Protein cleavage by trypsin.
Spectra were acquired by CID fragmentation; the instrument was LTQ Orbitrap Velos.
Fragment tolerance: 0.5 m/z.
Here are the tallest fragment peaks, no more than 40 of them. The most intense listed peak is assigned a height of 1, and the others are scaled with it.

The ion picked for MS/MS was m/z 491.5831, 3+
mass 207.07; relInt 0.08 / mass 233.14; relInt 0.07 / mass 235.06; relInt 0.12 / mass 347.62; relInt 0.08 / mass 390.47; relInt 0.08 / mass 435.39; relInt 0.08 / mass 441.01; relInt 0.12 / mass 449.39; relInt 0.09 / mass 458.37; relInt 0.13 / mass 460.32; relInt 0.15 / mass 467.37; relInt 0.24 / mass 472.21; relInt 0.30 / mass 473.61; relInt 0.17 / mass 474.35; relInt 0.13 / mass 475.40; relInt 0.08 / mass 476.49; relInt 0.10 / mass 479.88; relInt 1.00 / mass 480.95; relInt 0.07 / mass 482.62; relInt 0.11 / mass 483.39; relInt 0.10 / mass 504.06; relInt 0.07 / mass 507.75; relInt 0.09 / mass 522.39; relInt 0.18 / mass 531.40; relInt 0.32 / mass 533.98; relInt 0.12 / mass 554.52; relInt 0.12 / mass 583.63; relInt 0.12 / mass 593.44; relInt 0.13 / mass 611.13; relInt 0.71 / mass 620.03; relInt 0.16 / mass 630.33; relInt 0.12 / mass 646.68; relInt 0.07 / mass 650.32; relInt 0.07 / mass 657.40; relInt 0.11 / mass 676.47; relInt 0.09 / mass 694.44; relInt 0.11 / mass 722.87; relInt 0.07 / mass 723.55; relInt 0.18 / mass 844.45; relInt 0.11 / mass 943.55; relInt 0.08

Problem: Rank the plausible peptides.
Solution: YALTNSETASFLR
Conf.: 99%

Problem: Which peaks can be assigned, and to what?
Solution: y3 435.39, y4 522.39, y5 593.44, y6 694.44, y6++ 347.62, y11++ 620.03, b2 235.06, b4 449.39, b6 650.32, b7++ 390.47, b8++ 441.01, b9++ 476.49, y10-H2O++ 554.52, y11-H2O++ 611.13, b9-H2O++ 467.37, a2 207.07

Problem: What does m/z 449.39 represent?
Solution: The peak at m/z 449.39 comes from b4, that is, the first 4 residues (YALT), charge 1+.

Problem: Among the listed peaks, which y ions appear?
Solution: y3, y4, y5, y6 and y11.

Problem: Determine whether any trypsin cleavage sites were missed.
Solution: None present.

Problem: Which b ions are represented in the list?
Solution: b2, b4, b6, b7, b8 and b9.